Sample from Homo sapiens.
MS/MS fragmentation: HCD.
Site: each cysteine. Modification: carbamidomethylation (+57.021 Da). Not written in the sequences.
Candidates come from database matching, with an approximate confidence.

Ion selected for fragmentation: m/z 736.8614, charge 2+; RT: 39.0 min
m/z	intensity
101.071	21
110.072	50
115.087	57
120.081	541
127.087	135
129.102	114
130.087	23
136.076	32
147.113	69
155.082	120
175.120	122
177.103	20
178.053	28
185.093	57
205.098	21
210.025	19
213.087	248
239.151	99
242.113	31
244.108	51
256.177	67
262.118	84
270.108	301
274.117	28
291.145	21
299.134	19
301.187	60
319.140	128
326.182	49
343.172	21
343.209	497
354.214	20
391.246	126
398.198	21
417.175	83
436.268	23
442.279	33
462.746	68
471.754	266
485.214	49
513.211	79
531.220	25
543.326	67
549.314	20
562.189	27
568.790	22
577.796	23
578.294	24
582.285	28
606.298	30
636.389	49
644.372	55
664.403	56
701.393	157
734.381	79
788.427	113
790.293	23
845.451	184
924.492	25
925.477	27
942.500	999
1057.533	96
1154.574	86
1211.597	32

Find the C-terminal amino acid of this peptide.
Arginine, i.e. R.

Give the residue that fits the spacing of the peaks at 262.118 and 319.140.
The interval measures 57.022 and matches glycine (G), residue mass 57.021.

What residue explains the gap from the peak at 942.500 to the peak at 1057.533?
Measured gap 115.033 versus residue mass 115.027: a match to aspartate (D).

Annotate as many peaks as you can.
y1 +R at 175.120, y3 +PA at 343.209, y4 +V at 442.279, y5 +T at 543.326, y6 +T at 644.372, y7 +G at 701.393, y8 +S at 788.427, y9 +G at 845.451, y10 +P at 942.500, y10++ at 471.754, y11 +D at 1057.533, y12 +P at 1154.574, y12++ at 577.796, y13 +G at 1211.597, y13++ at 606.298, b3 +GGF at 262.118, b4 +G at 319.140, b6 +PD at 531.220, y3-NH3 at 326.182, y10-H2O at 924.492, y10-NH3 at 925.477, y10-H2O++ at 462.746, y12-H2O++ at 568.790, b3-H2O at 244.108, b6-H2O at 513.211, a4 at 291.145, internal GP-CO at 127.087, internal GP at 155.082, internal GF-CO at 177.103, internal PD-CO at 185.093, internal GF at 205.098, internal PD at 213.087, internal PGS at 242.113, internal GPD at 270.108, internal PGSG at 299.134, internal FGPD at 417.175, imm F at 120.081, y12++ isotope at 578.294

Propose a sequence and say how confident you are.
GGFGPDPGSGTTVPAR (99%)

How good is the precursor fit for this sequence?
Theoretical m/z = 736.8601, thus error = +1.8 ppm.